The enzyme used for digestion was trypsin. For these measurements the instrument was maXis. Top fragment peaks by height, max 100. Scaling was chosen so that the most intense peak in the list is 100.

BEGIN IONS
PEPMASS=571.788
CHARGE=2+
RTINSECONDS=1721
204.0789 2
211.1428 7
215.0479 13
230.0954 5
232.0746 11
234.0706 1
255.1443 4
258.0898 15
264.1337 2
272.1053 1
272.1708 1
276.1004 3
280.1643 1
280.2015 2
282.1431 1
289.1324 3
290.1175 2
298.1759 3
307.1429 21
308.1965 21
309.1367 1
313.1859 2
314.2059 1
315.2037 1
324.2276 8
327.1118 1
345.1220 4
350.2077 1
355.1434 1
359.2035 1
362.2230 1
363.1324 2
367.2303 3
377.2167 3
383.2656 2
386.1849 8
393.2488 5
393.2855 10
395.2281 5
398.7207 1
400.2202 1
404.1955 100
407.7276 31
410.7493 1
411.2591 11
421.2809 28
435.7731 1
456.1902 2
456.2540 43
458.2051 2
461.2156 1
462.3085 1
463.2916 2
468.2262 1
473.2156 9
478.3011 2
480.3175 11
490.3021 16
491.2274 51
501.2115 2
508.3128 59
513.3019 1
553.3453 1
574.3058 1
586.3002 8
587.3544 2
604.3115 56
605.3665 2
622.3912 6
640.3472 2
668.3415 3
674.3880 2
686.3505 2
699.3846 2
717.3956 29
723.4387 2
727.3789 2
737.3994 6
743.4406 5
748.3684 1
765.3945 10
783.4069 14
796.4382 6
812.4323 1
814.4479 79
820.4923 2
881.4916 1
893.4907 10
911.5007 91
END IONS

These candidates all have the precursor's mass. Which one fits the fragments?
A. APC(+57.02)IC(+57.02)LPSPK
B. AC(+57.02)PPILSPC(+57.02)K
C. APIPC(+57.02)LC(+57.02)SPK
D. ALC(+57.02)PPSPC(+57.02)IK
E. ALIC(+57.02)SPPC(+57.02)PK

Choose B, AC(+57.02)PPILSPC(+57.02)K. Matched b and y ions per candidate: 2 for A, 11 for B, 2 for C, 1 for D and 1 for E.

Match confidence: 0.99
Annotated peaks: 404.20 y3; 911.50 y8; 814.45 y7; 508.31 int(PPILS); 604.31 y5; 491.23 y4; 456.25 y8^2; 407.73 y7^2; 717.40 y6; 421.28 int(PPIL); 308.20 int(PPI); 307.14 y2; 258.09 int(C(+57.02)P); 232.07 b2; 411.26 int(PILS); 893.49 y8-H2O; 473.22 y4-H2O; 324.23 int(PIL); 386.18 y3-H2O; 586.30 y5-H2O; 211.14 int(PI); 796.44 y7-H2O; 230.10 int(C(+57.02)P-CO); 345.12 int(SPC(+57.02)); 668.34 int(PILSPC(+57.02)); 298.18 int(LSP); 289.13 y2-H2O; 605.37 int(PPILSP); 699.38 y6-H2O; 290.12 y2-NH3; 458.21 int(LSPC(+57.02)); 204.08 a2; 280.16 int(LSP-H2O); 327.11 int(SPC(+57.02)-H2O); 355.14 int(C(+57.02)PP); 468.23 int(C(+57.02)PPI); 398.72 y7-H2O^2; 359.20 y6^2; 314.21 int(ILS)